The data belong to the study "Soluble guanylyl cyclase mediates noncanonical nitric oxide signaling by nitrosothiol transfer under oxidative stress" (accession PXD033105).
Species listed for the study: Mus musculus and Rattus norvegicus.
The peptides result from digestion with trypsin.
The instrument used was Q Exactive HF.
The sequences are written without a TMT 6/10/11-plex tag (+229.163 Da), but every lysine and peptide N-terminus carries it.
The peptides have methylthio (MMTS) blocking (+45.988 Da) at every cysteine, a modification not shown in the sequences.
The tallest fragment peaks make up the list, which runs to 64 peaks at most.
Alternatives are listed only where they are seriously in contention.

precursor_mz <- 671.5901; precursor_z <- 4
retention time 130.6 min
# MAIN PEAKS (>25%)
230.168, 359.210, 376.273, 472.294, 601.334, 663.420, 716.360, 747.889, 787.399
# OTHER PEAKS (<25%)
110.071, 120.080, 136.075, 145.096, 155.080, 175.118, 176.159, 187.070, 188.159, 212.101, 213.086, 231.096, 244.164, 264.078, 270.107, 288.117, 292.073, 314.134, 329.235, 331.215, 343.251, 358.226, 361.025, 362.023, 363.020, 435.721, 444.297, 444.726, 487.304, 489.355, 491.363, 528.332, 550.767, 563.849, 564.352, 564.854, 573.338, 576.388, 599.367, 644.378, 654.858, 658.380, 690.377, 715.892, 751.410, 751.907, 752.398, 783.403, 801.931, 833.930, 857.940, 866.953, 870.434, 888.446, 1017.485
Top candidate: ELEDATETADAM(ox)NREVSSLK
Match confidence: very strong, 99%
Precursor error: -4.1 ppm | Intensity explained: 78% | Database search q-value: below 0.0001
Labelled peaks: 187.07 (int. DA), 213.09 (int. TE-H2O), 230.17 (cleaved tag), 231.10 (int. TE), 270.11 (int. DAT-H2O), 288.12 (int. DAT), 331.22 (a1), 359.21 (b1), 376.27 (y1), 444.30 (a2), 472.29 (b2), 489.36 (y2), 573.34 (a3), 576.39 (y3), 601.33 (b3), 654.86 (y9(2+)), 658.38 (y10-CH4SO(2+)), 663.42 (y4), 690.38 (y10(2+)), 715.89 (y11-CH4SO(2+)), 716.36 (b4), 747.89 (y11(2+)), 751.41 (y12-CH4SO(2+)), 751.91 (y12-CH4SO(2+) iso1), 783.40 (y12(2+)), 787.40 (b5), 801.93 (y13-CH4SO(2+)), 833.93 (y13(2+)), 870.43 (b6-H2O), 888.45 (b6), 1017.49 (b7)